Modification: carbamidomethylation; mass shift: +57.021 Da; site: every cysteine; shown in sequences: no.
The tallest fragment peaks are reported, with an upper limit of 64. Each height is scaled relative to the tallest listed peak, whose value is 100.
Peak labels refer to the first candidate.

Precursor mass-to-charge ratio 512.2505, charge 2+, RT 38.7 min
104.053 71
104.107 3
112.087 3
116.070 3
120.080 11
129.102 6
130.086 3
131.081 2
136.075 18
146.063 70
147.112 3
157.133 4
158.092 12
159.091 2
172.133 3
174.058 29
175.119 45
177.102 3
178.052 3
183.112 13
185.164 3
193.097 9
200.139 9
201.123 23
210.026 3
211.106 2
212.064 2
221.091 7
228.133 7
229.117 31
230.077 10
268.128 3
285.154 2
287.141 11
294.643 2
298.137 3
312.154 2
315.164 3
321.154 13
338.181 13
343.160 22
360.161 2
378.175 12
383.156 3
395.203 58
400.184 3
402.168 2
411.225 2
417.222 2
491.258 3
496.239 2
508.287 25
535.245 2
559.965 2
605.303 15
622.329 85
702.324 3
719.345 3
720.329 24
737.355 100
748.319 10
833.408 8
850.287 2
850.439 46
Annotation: 104.05: Imm-M, 112.09: Imm-R-NH3, 136.08: Imm-Y, 146.06: a1, 158.09: y1-NH3, 174.06: b1, 175.12: y1, 193.10: int(GY-CO), 200.14: int(NL-CO), 201.12: int(LD-CO), 221.09: int(GY), 228.13: int(NL), 229.12: int(LD), 230.08: int(DN), 285.15: int(NLG), 287.14: b2, 321.15: y2-NH3, 338.18: y2, 343.16: int(LDN), 378.18: y3-NH3, 395.20: y3, 400.18: int(DNLG), 402.17: b3, 491.26: y4-NH3, 508.29: y4, 605.30: y5-NH3, 622.33: y5, 719.35: y6-H2O, 720.33: y6-NH3, 737.36: y6, 833.41: y7-NH3, 850.44: y7
ID: [+42.0106]-MLDNLGYR
Est. probability: 99%
Molecular formula: C44H70N12O14S
Neutral mass: 1022.486 Da
Order taken from the database: none

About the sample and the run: The sample analysed here came from Homo sapiens. Sample conditions: run type: fraction series; material: post-mortem brain tissue; clinical group: dementia; fraction: ERLIC fraction 05. Protein digestion was performed with trypsin. The data were collected using HCD fragmentation.